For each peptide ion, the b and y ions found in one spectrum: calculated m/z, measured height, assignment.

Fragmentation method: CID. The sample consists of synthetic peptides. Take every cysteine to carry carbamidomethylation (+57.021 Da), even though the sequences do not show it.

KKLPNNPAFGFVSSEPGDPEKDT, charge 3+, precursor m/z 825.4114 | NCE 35
[363.187,4] y3
[370.281,3] b3
[429.696,3] y8 2+
[432.259,1] b8 2+
[492.230,1] y4
[505.793,1] b9 2+
[534.303,2] b10 2+
[537.733,2] y10 2+
[581.377,1] b5
[589.283,30] y5
[607.838,5] b11 2+
[630.783,1] y12 2+
[657.372,24] b12 2+
[695.420,8] b6
[700.888,12] b13 2+
[704.310,4] y6
[732.828,1] y14 2+
[744.404,13] b14 2+
[761.331,11] y7
[792.473,8] b7
[806.362,18] y15 2+
[808.925,42] b15 2+
[857.452,4] b16 2+
[858.384,45] y8
[863.510,3] b8
[885.962,5] b17 2+
[890.407,7] y17 2+
[943.476,100] b18 2+
[947.429,1] y18 2+
[987.427,6] y9
[992.002,3] b19 2+
[1004.450,2] y19 2+
[1010.578,4] b9
[1052.977,6] y20 2+
[1056.523,25] b20 2+
[1067.600,2] b10
[1074.459,7] y10
[1109.519,4] y21 2+
[1120.571,9] b21 2+
[1161.491,18] y11
[1173.566,10] y22 2+
[1178.084,6] b22 2+
[1214.668,2] b11
[1260.559,5] y12
[1313.736,2] b12
[1407.627,1] y13
[1464.649,2] y14
[1616.843,2] b15

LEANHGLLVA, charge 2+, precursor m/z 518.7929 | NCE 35
[189.123,10] y2
[243.134,5] b2
[302.207,5] y3
[424.735,11] b8 2+
[474.269,100] b9 2+
[735.378,17] b7
[794.452,8] y8
[848.462,37] b8
[947.531,2] b9

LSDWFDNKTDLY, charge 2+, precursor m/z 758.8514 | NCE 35
[295.165,14] y2
[316.150,7] b3
[410.192,1] y3
[502.230,13] b4
[508.240,2] y8 2+
[511.240,5] y4
[554.259,3] b9 2+
[601.280,3] y9 2+
[611.772,82] b10 2+
[639.335,11] y5
[649.298,27] b5
[658.793,41] y10 2+
[668.314,100] b11 2+
[702.309,2] y11 2+
[764.325,5] b6
[868.405,32] y7
[878.368,9] b7
[1006.463,11] b8
[1015.473,37] y8
[1107.510,12] b9
[1201.552,10] y9
[1222.537,59] b10
[1316.579,8] y10
[1335.622,25] b11

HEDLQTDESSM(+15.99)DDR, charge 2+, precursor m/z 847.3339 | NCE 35
[267.109,33] b2
[290.146,42] y2
[382.136,37] b3
[405.173,6] y3
[495.220,38] b4
[552.208,5] y4
[623.278,70] b5
[639.240,18] y5
[656.770,3] y11 2+
[724.326,19] b6
[726.272,49] y6
[778.805,6] y13 2+
[839.353,90] b7
[855.315,35] y7
[968.396,34] b8
[970.342,46] y8
[1055.428,14] b9
[1071.390,100] y9
[1142.460,5] b10
[1199.448,44] y10
[1289.495,5] b11
[1312.532,49] y11
[1404.522,52] b12
[1427.559,94] y12
[1519.549,25] b13
[1556.602,23] y13

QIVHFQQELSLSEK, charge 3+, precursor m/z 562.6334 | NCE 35
[363.187,56] y3
[377.206,11] b6 2+
[441.235,11] b7 2+
[467.248,22] y8 2+
[476.271,44] y4
[505.756,33] b8 2+
[531.277,11] y9 2+
[604.812,33] y10 2+
[605.814,22] b10 2+
[673.341,11] y11 2+
[676.388,100] y6
[722.875,78] y12 2+
[805.430,56] y7
[933.489,44] y8

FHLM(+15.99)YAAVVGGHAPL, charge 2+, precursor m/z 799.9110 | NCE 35
[229.155,3] y2
[285.135,11] b2
[300.192,3] y3
[398.219,7] b3
[410.737,2] y9 2+
[425.699,2] b7 2+
[437.251,2] y4
[494.272,3] y5
[524.768,4] b9 2+
[527.788,4] y11 2+
[545.254,5] b4
[551.294,12] y6
[553.279,9] b10 2+
[581.789,4] b11 2+
[601.305,2] y12 2+
[650.362,40] y7
[657.847,4] y13 2+
[685.837,100] b13 2+
[708.317,6] b5
[726.377,8] y14 2+
[734.364,31] b14 2+
[749.430,11] y8
[779.354,12] b6
[820.468,7] y9
[850.392,7] b7
[891.505,6] y10
[949.460,13] b8
[1048.528,18] b9
[1054.568,7] y11
[1105.550,3] b10
[1162.571,3] b11
[1201.603,6] y12
[1299.630,4] b12
[1314.688,15] y13
[1370.667,17] b13

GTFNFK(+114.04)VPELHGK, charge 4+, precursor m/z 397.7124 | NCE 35
[159.076,5] b2
[227.462,1] y6 3+
[227.642,11] y4 2+
[340.690,46] y6 2+
[341.193,32] y3
[390.224,34] y7 2+
[405.201,1] b6 2+
[420.188,1] b4
[428.235,6] y10 3+
[454.277,7] y4
[477.258,100] y11 3+
[510.940,1] y12 3+
[511.293,3] y8 2+
[567.256,3] b5
[584.827,2] y9 2+
[680.373,4] y6

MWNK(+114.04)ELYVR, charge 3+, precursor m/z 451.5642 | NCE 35
[175.119,7] y1
[219.129,3] y3 2+
[274.187,19] y2
[275.671,7] y4 2+
[318.127,19] b2
[337.658,11] b4 2+
[340.192,3] y5 2+
[402.179,28] b5 2+
[437.251,100] y3
[458.721,4] b6 2+
[461.261,17] y6 2+
[518.283,31] y7 2+
[540.253,11] b7 2+
[550.335,43] y4
[589.787,2] b8 2+
[611.322,45] y8 2+
[674.308,5] b4
[679.377,8] y5
[803.350,9] b5
[916.435,1] b6

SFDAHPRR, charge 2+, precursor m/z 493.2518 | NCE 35
[175.119,21] y1
[235.108,4] b2
[283.169,6] y4 2+
[318.688,100] y5 2+
[350.135,8] b3
[376.202,13] y6 2+
[406.196,2] b7 2+
[421.172,3] b4
[428.273,33] y3
[449.736,3] y7 2+
[558.231,15] b5
[565.332,3] y4
[636.369,1] y5
[655.283,1] b6
[751.396,2] y6
[811.385,27] b7

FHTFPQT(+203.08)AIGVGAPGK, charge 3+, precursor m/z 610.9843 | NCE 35
[186.616,3] y4 2+
[204.134,12] y2
[301.187,2] y3
[372.224,2] y4
[429.246,4] y5
[528.314,2] y6
[531.748,2] b7 2+
[567.267,1] b8 2+
[585.336,12] y7
[623.809,3] b9 2+
[698.420,2] y8
[814.409,100] b14 2+